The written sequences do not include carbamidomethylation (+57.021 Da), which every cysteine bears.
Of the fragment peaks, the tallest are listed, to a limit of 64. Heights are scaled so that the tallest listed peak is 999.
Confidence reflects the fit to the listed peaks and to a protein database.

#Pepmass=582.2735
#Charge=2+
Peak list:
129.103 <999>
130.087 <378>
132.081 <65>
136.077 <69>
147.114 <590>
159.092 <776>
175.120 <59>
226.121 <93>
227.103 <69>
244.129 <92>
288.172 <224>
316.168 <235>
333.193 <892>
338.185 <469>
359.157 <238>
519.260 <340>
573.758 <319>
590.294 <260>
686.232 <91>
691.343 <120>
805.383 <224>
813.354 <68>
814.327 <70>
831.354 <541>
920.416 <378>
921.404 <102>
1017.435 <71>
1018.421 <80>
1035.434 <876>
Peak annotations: 147.11 [y1 +K] | 333.19 [y2 +W] | 519.26 [y4 +GE] | 590.29 [y5 +A] | 691.34 [y6 +T] | 805.38 [y7 +N] | 920.42 [y8 +D] | 1035.43 [y9 +D] | 244.13 [b2 +KD] | 359.16 [b3 +D] | 831.35 [b8] | 1017.44 [b9 +W] | 129.10 [y1-H2O] | 130.09 [y1-NH3] | 316.17 [y2-NH3] | 1018.42 [y9-NH3] | 226.12 [b2-H2O] | 227.10 [b2-NH3] | 814.33 [b8-NH3] | 573.76 [p-NH3 2+] | 159.09 [immonium W]
Best hit: KDDNTAGEWK
Confidence in the match: 99%
PTMs: none
Mass error: +6.0 ppm
Intensity explained: 87%
Backbone bonds with an ion: 8 of 9

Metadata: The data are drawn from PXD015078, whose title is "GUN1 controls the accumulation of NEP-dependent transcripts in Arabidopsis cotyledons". Material from Arabidopsis thaliana was analysed. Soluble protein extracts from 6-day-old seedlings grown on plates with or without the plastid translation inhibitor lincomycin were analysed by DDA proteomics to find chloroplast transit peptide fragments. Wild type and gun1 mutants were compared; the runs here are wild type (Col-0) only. Conditions of this sample: strain: Col-0; genotype: wild type; material: seedlings (cotyledons); treatment: lincomycin; time: 6 days after sowing; extract: soluble protein fraction. Proteins were cut into peptides with trypsin. For these measurements the instrument was Q Exactive.